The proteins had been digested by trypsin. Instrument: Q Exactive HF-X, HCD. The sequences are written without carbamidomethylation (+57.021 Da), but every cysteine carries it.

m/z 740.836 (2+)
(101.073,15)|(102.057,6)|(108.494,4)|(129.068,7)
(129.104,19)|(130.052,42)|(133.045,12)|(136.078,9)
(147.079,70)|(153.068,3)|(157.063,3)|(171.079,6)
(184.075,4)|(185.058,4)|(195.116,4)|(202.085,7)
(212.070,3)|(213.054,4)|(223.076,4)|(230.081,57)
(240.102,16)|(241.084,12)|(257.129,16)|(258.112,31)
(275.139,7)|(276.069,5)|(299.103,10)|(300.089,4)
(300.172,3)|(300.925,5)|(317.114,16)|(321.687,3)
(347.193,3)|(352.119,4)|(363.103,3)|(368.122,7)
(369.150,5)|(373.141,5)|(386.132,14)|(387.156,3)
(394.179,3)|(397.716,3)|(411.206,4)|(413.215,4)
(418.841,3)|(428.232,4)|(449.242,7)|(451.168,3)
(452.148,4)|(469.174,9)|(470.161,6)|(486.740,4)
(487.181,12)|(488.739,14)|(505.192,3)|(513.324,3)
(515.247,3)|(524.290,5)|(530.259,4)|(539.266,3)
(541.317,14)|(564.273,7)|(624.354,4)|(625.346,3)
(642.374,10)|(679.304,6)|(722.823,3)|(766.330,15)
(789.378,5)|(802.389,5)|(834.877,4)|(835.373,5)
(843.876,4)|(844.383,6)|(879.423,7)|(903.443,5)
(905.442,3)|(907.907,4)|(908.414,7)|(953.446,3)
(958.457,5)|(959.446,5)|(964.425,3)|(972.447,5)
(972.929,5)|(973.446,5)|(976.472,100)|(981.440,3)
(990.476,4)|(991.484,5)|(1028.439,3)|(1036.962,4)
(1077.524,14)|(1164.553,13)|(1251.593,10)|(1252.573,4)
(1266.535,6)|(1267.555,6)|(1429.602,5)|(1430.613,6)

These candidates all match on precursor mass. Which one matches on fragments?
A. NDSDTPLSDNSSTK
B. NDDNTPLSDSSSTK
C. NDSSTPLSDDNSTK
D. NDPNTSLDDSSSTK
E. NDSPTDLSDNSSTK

Option C, NDSSTPLSDDNSTK.

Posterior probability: 99%
Fragment ions:
- 129.104: y1-H2O
- 202.085: a2
- 212.070: b2-H2O
- 213.054: b2-NH3
- 230.081: b2
- 299.103: b3-H2O
- 300.089: b3-NH3
- 317.114: b3
- 386.132: b4-H2O
- 449.242: y4
- 487.181: b5-H2O
- 488.739: y9^2
- 505.192: b5
- 530.259: y10-H2O^2
- 539.266: y10^2
- 564.273: y5
- 679.304: y6
- 766.330: y7
- 879.423: y8
- 958.457: y9-H2O
- 959.446: y9-NH3
- 976.472: y9
- 1077.524: y10
- 1164.553: y11
- 1251.593: y12